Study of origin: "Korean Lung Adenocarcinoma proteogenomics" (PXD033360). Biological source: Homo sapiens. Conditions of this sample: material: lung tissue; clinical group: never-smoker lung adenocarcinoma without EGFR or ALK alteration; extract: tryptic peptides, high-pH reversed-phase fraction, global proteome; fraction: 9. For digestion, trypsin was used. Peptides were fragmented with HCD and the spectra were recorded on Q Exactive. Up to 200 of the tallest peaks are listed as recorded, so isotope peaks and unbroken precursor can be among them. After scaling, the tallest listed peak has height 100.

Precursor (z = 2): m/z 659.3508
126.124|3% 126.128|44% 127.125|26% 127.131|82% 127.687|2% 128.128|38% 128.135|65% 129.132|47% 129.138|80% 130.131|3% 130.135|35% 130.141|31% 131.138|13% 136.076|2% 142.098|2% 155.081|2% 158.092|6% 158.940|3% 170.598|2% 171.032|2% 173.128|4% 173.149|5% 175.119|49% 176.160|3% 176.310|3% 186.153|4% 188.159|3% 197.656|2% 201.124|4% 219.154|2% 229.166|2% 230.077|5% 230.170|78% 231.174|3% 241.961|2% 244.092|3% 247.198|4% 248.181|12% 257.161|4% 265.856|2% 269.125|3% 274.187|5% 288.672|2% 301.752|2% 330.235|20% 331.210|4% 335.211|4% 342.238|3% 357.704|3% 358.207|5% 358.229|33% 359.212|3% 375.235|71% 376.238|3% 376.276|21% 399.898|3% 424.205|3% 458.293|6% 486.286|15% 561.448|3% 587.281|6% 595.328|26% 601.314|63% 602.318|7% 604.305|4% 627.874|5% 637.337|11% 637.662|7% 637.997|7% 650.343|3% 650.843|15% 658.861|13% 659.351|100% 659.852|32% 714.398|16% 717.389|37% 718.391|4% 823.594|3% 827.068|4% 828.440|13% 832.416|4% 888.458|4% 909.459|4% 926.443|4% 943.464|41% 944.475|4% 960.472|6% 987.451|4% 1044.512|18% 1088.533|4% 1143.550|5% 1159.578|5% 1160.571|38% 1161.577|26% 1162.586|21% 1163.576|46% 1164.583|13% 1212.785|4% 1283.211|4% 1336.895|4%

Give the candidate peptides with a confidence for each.
1) (+229.16)-QQDINDTVR (confidence 99%)

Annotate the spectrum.
reporter at 126.124, reporter at 126.128, reporter at 127.125, reporter at 127.131, reporter at 128.128, reporter at 128.135, reporter at 129.132, reporter at 129.138, reporter at 130.131, reporter at 130.135, reporter at 130.141, reporter at 131.138, y1-NH3+ at 158.092, int. TV-CO at 173.128, y1+ at 175.119, int. TV at 201.124, int. ND at 230.077, tag ion at 230.170, tag ion M+1 at 231.174, int. QD at 244.092, y2-NH3+ at 257.161, y2+ at 274.187, a1+ at 330.235, y3-NH3+ at 358.207, b1+ at 358.229, y3-NH3+ M+1 at 359.212, y3+ at 375.235, y3+ M+1 at 376.238, a2+ at 458.293, b2+ at 486.286, y5-NH3+ at 587.281, b3+ at 601.314, b3+ M+1 at 602.318, y5+ at 604.305, precursor-H2O++ at 650.343, precursor-NH3++ at 650.843, precursor++ at 659.351, precursor++ M+1 at 659.852, b4+ at 714.398, y6+ at 717.389, y6+ M+1 at 718.391, b5+ at 828.440, y7+ at 832.416, b6-NH3+ at 926.443, b6+ at 943.464, b6+ M+1 at 944.475, y8+ at 960.472, b7+ at 1044.512

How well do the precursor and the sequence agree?
The error is -1.3 ppm, given a calculated m/z of 659.3516.

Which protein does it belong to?
Transcription termination factor 4, mitochondrial (MTERF4, Q7Z6M4), residues 191 to 199.